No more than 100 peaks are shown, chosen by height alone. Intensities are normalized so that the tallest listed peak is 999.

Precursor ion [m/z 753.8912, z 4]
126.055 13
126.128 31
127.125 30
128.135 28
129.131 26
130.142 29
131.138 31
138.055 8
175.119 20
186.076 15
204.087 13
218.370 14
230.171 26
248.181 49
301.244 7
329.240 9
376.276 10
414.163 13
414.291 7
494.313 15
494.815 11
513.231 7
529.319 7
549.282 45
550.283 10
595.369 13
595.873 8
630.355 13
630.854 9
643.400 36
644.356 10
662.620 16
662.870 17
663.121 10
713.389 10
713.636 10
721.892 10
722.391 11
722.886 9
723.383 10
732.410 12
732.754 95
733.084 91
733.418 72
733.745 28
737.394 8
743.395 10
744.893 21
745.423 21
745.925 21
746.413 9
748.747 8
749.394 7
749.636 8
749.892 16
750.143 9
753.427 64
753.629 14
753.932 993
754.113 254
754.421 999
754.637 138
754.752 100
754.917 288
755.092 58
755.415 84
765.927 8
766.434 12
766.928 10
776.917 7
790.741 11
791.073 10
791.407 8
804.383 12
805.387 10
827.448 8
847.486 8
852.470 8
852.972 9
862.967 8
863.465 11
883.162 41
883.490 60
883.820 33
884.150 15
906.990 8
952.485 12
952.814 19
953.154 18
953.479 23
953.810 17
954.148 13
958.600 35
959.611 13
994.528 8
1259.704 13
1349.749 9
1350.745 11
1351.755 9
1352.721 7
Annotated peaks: y1 (376.276), y6++ (595.369), y9++ (776.917), y10++ (827.448), y11++ (862.967), y16+++ (737.394), y17+++ (790.741), b2 (414.291), precursor-H2O++++ (749.394), precursor-NH3++++ (749.636), whole tag (230.171), tag reporter (126.128), tag reporter (127.125), tag reporter (128.135), tag reporter (129.131), tag reporter (130.142), tag reporter (131.138), y6++ iso1 (595.873), precursor-NH3++++ iso1 (749.892), precursor-NH3++++ iso2 (750.143), y17+++ iso1 (791.073), y17+++ iso2 (791.407), y11++ iso1 (863.465)
Putative peptide: [TMT6plex]-AINDC[Carbamidomethyl]PTSSLATPEDK[TMT6plex]EQAQK[TMT6plex], carrying a sodium ion in place of a proton (+21.982 Da) at an undetermined site, toss-up, 40%
Observed mass: 3011.536 Da

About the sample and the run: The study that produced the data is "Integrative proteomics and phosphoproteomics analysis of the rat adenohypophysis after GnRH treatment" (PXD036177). This sample is of Rattus norvegicus origin. Recorded for this sample: material: adenohypophysis; multiplexed conditions: negative control and GnRH (gonadorelin) treated. Enzyme: trypsin. Fragmentation: HCD; instrument: Q Exactive HF.